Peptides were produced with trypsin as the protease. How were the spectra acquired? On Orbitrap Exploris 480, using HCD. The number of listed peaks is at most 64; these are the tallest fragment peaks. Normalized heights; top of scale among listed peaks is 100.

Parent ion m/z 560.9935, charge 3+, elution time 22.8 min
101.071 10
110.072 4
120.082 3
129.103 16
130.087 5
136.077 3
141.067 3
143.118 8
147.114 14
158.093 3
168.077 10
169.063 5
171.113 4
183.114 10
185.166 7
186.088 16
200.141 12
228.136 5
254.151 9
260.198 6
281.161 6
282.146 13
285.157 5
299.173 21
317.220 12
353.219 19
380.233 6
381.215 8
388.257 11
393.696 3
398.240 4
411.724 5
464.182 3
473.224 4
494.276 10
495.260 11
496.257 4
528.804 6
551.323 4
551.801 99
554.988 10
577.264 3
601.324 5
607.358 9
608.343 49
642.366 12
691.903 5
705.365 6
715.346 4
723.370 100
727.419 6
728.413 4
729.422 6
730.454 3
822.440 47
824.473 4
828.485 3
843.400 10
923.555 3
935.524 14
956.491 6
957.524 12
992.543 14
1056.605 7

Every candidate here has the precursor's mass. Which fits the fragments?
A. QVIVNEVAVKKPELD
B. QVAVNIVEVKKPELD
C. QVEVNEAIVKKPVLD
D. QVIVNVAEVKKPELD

Candidate B: QVAVNIVEVKKPELD. How many b and y ions match? 6 for A, 13 for B, 2 for C and 7 for D.

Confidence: 99%
Ions assigned: 473.22 = y4, 601.32 = y5, 729.42 = y6, 828.49 = y7, 957.52 = y8, 1056.61 = y9, 528.80 = y9++, 642.37 = y11++, 691.90 = y12++, 727.42 = y13++, 228.14 = b2, 299.17 = b3, 398.24 = b4, 281.16 = b3-H2O, 282.15 = b3-NH3, 380.23 = b4-H2O, 381.22 = b4-NH3, 494.28 = b5-H2O, 495.26 = b5-NH3, 607.36 = b6-H2O, 608.34 = b6-NH3, 935.52 = b9-NH3, 101.07 = a1, 200.14 = a2, 554.99 = precursor-H2O+++, 285.16 = internal-AVN